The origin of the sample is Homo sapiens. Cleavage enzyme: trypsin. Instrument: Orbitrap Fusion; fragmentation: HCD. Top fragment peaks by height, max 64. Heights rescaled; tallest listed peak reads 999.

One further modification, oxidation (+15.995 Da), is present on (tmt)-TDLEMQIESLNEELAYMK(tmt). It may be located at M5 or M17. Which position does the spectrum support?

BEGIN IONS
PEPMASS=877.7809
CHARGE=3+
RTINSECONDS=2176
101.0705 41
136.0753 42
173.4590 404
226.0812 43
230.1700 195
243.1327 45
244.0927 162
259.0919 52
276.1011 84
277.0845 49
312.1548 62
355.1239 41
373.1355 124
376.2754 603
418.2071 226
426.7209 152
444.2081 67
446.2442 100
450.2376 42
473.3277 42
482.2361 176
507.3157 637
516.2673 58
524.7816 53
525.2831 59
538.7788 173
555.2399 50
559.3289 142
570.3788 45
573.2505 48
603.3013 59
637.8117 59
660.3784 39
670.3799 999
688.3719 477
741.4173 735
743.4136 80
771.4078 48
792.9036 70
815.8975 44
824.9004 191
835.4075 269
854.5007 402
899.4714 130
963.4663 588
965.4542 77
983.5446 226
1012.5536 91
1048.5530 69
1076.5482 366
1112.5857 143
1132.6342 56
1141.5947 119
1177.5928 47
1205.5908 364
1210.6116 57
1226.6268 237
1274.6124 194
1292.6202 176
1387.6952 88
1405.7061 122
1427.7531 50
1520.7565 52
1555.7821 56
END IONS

There is a fit between y2+ at 507.3157, y3+ at 670.3799 and y4+ at 741.4173 and M5, and none between y2+ at 507.3157, y3+ at 670.3799 and y4+ at 741.4173 and M17. With the modification at M5, the peptide reads (tmt)-TDLEM(ox)QIESLNEELAYMK(tmt).

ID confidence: high
Matched peaks:
101.0705 → Q immonium
136.0753 → Y immonium
226.0812 → internal NE-H2O
230.1700 → tag ion
243.1327 → internal LE
244.0927 → internal NE
259.0919 → internal EE
276.1011 → internal M(ox)Q
277.0845 → internal EM(ox)
355.1239 → internal NEE-H2O
373.1355 → internal NEE
376.2754 → y1+
444.2081 → internal ESLN
446.2442 → b2+
507.3157 → y2+
559.3289 → b3+
660.3784 → a4+
670.3799 → y3+
688.3719 → b4+
741.4173 → y4+
771.4078 → b5-CH4SO+
835.4075 → b5+
854.5007 → y5+
899.4714 → b6-CH4SO+
963.4663 → b6+
983.5446 → y6+
1012.5536 → b7-CH4SO+
1048.5530 → a7+
1076.5482 → b7+
1112.5857 → y7+
1141.5947 → b8-CH4SO+
1177.5928 → a8+
1205.5908 → b8+
1226.6268 → y8+
1274.6124 → b9-H2O+
1292.6202 → b9+
1387.6952 → b10-H2O+
1405.7061 → b10+
1555.7821 → y11+